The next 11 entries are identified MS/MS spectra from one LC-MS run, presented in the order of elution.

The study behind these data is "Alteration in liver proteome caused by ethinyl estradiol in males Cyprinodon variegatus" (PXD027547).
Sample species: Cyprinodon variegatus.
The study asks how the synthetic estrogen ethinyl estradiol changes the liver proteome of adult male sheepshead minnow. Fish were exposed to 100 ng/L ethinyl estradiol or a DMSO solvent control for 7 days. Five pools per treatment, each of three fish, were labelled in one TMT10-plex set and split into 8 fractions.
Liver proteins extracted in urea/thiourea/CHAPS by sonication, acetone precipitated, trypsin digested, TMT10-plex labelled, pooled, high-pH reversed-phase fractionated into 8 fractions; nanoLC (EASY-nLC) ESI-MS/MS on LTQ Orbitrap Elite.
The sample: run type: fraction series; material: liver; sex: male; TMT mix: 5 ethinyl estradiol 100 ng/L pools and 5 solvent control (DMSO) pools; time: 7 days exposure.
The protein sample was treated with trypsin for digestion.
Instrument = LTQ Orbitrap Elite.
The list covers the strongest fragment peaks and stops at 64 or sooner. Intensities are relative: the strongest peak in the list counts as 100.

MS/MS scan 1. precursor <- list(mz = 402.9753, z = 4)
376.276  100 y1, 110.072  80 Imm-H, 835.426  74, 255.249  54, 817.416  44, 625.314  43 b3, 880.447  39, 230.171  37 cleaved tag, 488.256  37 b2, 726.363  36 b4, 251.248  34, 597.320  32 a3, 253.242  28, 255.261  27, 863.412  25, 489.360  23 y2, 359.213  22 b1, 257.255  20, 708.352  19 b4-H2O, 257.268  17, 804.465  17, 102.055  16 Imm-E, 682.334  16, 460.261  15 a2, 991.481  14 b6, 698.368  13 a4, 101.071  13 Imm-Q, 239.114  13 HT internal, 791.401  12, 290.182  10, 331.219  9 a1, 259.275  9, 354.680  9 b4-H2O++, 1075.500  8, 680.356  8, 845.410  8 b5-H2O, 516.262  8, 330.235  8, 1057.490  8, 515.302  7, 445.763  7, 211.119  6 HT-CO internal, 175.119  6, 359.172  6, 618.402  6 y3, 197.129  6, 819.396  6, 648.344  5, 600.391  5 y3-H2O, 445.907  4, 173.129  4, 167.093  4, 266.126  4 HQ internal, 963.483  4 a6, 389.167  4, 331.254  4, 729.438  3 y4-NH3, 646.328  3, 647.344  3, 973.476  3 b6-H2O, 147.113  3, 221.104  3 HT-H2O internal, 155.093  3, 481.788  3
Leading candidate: (tmt)-EEHTHQEIK(tmt)
P(correct): 0.99
Lower-ranked matches: none close
Chemical formula: C64[13C]8H115N17[15N]2O22
Monoisotopic mass: 1607.8673 Da
Cleavages seen: 7 of 8

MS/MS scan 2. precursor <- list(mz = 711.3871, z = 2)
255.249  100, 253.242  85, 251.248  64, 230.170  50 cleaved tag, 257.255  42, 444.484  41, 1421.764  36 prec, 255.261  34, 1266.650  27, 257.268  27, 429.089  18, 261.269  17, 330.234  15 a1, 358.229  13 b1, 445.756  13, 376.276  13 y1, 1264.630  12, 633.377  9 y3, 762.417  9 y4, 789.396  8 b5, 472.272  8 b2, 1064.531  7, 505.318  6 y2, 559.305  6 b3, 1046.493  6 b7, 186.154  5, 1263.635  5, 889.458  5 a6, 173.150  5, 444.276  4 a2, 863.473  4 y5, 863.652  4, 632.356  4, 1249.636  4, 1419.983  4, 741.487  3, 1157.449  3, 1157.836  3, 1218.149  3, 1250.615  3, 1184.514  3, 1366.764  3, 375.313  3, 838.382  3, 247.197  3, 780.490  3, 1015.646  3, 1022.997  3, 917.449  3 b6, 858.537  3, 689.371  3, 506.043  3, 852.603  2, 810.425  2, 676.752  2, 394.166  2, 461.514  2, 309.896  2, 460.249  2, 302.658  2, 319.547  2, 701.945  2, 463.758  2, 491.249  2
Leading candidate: (tmt)-QNSTEQEK(tmt)
P(correct): 0.90
Lower-ranked matches: none close
Chemical formula: C53[13C]8H102N14[15N]2O22
Monoisotopic mass: 1420.7564 Da
Cleavages seen: 7 of 7

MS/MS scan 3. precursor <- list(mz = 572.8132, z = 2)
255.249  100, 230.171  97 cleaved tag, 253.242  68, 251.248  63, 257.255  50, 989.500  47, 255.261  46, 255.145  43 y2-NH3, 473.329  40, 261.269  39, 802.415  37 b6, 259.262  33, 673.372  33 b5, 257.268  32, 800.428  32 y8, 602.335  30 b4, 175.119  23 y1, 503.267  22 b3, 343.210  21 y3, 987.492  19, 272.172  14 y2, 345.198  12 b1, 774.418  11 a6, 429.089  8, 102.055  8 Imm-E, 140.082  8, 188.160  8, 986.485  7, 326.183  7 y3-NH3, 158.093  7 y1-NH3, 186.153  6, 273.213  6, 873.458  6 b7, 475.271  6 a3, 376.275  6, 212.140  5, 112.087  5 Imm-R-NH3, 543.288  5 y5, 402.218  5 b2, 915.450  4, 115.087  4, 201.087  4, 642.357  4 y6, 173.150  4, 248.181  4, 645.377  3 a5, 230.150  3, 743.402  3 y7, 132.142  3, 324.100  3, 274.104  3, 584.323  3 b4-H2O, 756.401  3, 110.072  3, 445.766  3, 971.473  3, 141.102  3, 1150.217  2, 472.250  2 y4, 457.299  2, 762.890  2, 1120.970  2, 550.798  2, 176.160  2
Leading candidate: (tmt)-DGTVAEAPR
P(correct): 0.99
Lower-ranked matches: none close
Chemical formula: C45[13C]4H82N13[15N]O17
Monoisotopic mass: 1143.6087 Da
Cleavages seen: 8 of 8

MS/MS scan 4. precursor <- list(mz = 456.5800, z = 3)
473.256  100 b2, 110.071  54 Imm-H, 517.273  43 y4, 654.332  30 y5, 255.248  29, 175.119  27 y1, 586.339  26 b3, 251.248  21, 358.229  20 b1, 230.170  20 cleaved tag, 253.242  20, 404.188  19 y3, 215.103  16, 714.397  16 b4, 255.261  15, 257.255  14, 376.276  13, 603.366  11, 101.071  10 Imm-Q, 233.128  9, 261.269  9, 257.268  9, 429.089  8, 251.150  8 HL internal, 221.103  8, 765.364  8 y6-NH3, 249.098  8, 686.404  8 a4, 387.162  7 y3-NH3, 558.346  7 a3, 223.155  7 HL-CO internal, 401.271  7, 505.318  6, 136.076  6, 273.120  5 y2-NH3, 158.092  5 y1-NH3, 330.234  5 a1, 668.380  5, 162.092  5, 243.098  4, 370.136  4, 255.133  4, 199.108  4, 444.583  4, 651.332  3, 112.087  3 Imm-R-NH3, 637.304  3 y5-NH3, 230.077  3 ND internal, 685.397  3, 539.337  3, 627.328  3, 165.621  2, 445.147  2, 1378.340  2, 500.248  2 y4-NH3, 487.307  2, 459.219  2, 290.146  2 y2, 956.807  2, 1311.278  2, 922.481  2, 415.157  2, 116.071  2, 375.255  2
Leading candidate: (tmt)-QDLQHLNDR
P(correct): 0.99
Lower-ranked matches: none close
Chemical formula: C54[13C]4H95N18[15N]O19
Monoisotopic mass: 1366.7156 Da
Cleavages seen: 8 of 8

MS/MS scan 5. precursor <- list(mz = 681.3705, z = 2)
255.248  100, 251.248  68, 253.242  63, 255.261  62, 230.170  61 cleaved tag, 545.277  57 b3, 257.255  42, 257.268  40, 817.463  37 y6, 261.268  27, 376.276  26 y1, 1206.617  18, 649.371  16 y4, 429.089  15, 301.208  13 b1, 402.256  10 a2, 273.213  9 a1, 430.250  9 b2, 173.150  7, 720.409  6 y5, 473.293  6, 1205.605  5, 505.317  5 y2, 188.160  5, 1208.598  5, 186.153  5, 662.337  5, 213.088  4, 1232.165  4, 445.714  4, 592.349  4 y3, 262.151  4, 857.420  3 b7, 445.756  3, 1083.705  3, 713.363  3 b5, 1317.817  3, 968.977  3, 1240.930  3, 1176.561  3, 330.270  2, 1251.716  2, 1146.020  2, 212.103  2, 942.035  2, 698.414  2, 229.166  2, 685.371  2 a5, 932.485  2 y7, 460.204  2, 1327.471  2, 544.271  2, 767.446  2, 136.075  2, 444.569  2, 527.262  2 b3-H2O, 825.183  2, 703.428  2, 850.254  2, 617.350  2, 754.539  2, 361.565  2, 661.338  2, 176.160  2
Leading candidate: (tmt)-AEDPAGSEK(tmt)
P(correct): 0.99
Lower-ranked matches: none close
Chemical formula: C52[13C]8H98N12[15N]2O21
Monoisotopic mass: 1360.7240 Da
Cleavages seen: 8 of 8

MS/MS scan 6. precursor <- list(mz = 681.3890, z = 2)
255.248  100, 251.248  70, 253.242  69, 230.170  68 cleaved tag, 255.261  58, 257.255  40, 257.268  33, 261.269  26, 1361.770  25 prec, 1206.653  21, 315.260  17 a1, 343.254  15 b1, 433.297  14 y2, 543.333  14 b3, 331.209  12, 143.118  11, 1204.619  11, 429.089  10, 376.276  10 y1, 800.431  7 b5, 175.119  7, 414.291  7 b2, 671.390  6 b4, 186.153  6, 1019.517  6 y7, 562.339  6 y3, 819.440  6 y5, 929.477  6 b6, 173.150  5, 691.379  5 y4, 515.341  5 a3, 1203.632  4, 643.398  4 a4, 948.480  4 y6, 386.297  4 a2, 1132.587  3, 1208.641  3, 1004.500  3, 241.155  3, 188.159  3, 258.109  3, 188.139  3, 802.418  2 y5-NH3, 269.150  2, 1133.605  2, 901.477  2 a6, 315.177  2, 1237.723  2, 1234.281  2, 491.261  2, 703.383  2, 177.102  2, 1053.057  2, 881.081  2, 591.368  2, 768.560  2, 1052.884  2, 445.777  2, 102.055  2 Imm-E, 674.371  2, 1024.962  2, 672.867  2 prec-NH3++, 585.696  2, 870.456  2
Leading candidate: (tmt)-LAEQEEGK(tmt)
P(correct): 0.99
Lower-ranked matches: none close
Chemical formula: C53[13C]8H102N12[15N]2O20
Monoisotopic mass: 1360.7604 Da
Cleavages seen: 7 of 7

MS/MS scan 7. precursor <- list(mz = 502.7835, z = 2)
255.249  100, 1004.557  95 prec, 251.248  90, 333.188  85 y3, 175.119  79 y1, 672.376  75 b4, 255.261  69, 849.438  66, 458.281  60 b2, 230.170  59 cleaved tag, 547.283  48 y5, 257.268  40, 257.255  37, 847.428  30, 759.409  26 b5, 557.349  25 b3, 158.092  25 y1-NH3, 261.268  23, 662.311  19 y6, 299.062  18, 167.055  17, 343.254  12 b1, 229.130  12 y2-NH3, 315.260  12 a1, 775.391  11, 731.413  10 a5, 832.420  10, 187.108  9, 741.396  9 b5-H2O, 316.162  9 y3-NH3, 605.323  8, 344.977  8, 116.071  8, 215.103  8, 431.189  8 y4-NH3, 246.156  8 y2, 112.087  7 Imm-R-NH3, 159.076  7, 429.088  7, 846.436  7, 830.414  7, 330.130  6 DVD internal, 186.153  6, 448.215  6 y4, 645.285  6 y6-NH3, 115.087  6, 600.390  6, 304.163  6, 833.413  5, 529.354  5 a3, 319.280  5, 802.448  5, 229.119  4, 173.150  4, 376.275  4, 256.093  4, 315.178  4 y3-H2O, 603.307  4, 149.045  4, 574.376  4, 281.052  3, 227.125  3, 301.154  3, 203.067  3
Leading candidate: (tmt)-LDVDSAR
P(correct): 0.99
Lower-ranked matches: none close
Chemical formula: C39[13C]4H74N11[15N]O15
Monoisotopic mass: 1003.5501 Da
Cleavages seen: 6 of 6

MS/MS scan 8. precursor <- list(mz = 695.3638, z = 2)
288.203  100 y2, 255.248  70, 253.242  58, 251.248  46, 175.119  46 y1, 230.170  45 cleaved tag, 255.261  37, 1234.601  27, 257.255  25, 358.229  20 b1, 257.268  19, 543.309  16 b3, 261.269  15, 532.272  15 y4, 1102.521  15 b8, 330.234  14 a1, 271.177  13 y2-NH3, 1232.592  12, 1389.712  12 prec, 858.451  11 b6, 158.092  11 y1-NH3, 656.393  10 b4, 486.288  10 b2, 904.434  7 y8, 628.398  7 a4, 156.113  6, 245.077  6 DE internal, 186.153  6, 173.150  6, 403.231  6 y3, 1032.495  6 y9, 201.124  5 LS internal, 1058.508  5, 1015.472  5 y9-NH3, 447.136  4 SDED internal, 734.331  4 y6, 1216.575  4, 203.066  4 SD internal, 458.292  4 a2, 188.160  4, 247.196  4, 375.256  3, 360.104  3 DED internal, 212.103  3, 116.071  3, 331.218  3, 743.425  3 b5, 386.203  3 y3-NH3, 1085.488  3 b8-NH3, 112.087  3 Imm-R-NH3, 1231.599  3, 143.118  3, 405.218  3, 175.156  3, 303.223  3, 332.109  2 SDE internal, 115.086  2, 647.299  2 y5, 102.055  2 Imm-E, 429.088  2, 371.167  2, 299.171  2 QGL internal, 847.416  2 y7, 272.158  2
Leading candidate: (tmt)-QQGLSDEDLR
P(correct): 0.99
Lower-ranked matches: none close
Chemical formula: C54[13C]4H97N16[15N]O22
Monoisotopic mass: 1388.7099 Da
Cleavages seen: 9 of 9

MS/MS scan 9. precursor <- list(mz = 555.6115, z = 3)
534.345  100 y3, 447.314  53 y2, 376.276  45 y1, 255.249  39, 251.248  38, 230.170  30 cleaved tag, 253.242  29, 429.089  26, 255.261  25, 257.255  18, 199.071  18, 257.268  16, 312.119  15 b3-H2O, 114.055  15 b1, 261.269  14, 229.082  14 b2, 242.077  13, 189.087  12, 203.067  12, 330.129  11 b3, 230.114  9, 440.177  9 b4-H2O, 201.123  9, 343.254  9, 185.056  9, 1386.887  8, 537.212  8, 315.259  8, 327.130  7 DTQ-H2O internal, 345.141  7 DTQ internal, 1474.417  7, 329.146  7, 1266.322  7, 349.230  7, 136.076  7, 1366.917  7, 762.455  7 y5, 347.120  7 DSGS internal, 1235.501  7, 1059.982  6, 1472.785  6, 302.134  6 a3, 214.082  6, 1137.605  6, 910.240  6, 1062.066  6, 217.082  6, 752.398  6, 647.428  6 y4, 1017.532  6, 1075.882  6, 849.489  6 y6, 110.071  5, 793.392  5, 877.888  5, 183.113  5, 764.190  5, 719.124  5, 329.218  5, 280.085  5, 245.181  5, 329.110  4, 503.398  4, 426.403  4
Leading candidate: (ac)-ADTQVDSGSDISAK(tmt)
P(correct): 0.99
Lower-ranked matches: none close
Chemical formula: C65[13C]4H114N17[15N]O29
Monoisotopic mass: 1663.8104 Da
Cleavages seen: 9 of 13

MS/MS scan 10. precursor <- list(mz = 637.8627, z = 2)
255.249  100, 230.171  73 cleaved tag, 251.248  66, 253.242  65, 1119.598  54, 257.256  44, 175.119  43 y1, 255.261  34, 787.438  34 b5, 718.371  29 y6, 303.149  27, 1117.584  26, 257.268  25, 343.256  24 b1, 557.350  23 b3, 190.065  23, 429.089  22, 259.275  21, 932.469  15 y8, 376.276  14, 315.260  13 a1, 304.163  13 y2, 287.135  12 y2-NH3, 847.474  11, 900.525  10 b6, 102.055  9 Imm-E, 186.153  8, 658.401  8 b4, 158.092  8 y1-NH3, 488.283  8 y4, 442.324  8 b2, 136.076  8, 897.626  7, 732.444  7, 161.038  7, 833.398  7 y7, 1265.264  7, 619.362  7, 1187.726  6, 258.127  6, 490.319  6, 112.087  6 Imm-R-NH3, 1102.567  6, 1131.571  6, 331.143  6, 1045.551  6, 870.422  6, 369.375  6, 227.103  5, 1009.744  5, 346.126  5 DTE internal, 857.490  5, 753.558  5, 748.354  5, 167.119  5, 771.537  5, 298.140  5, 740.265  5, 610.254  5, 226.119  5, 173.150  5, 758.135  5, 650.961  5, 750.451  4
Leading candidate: (tmt)-LVDTELAER
P(correct): 0.99
Lower-ranked matches: none close
Chemical formula: C52[13C]4H96N13[15N]O19
Monoisotopic mass: 1273.7081 Da
Cleavages seen: 8 of 8

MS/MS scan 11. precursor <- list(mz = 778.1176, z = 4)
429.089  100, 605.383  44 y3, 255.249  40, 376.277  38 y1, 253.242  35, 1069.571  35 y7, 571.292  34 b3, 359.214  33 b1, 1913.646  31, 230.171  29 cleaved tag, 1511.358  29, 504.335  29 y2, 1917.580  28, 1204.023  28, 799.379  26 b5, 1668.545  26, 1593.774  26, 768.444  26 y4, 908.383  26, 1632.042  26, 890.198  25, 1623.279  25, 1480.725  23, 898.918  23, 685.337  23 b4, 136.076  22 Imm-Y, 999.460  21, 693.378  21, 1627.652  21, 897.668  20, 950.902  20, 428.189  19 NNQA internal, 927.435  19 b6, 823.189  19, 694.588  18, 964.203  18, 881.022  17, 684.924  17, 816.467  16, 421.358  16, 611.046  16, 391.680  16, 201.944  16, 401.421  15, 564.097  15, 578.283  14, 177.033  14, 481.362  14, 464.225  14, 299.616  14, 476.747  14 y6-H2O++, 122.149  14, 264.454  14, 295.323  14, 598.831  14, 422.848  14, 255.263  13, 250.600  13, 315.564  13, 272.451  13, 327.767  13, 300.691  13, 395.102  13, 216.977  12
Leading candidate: (tmt)-EPDNNQAQGPEGEDC(cam)AVVDSYTQK(tmt)
P(correct): 0.90
Lower-ranked matches: none close
Chemical formula: C123[13C]8H203N33[15N]2O50S
Monoisotopic mass: 3108.4348 Da
Cleavages seen: 10 of 23